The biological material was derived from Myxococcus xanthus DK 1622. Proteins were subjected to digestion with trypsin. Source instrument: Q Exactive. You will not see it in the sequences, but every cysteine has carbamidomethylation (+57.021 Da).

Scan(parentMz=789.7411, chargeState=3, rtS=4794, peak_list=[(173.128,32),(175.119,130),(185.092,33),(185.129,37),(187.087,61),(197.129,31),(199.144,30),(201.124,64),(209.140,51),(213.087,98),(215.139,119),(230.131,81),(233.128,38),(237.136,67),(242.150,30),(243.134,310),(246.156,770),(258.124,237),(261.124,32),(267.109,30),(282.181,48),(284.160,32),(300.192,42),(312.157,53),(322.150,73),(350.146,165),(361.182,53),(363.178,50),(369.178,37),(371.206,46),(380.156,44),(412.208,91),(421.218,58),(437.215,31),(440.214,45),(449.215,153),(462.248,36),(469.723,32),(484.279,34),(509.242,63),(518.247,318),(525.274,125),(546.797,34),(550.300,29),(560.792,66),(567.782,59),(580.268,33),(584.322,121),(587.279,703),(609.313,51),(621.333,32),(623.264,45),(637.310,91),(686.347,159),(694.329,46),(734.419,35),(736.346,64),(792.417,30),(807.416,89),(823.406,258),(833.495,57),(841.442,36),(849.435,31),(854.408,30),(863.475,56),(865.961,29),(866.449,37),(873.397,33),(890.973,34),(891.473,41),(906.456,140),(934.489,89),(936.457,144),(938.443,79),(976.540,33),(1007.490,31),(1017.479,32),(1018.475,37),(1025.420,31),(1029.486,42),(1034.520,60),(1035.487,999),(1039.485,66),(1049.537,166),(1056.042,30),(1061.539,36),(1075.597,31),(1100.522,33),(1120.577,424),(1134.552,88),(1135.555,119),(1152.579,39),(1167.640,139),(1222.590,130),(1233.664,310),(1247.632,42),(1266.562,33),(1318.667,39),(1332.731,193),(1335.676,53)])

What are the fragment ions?
m/z 175.119: y1
m/z 246.156: y2
m/z 361.182: y3
m/z 587.279: y5
m/z 686.347: y6
m/z 823.406: y7
m/z 412.208: y7^2+
m/z 938.443: y8
m/z 469.723: y8^2+
m/z 1035.487: y9
m/z 518.247: y9^2+
m/z 1134.552: y10
m/z 567.782: y10^2+
m/z 1247.632: y11
m/z 1318.667: y12
m/z 865.961: y16^2+
m/z 934.489: y17^2+
m/z 258.124: b2
m/z 371.206: b3
m/z 637.310: b5
m/z 694.329: b6
m/z 807.416: b7
m/z 936.457: b8
m/z 1049.537: b9
m/z 525.274: b9^2+
m/z 1120.577: b10
m/z 560.792: b10^2+
m/z 1233.664: b11
m/z 1332.731: b12
m/z 841.442: b15^2+
m/z 890.973: b16^2+
m/z 1061.539: b19^2+
m/z 1017.479: y9-H2O
m/z 509.242: y9-H2O^2+
m/z 230.131: a2
m/z 609.313: a5
m/z 185.092: int PD-CO
m/z 185.129: int LA
m/z 197.129: int VP
m/z 209.140: int HV-CO
m/z 213.087: int PD
m/z 215.139: int LE-CO
m/z 237.136: int HV
m/z 243.134: int LE
m/z 267.109: int EH
m/z 312.157: int VPD
m/z 350.146: int PDH
m/z 437.215: int LEHG
m/z 449.215: int VPDH
m/z 891.473: b16^2+ iso1
m/z 1018.475: y9-H2O iso1
m/z 1135.555: y10 iso1

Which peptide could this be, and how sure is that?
{"AWLEHGIELALVPDHVPEDAR": "99%"}

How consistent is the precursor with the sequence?
From the calculated m/z, 789.7412, an error of -0.2 ppm follows.

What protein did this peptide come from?
Activator of Hsp90 ATPase homologue 1/2-like C-terminal domain-containing protein (MXAN_0675, Q1DEI0), residues 139 to 159.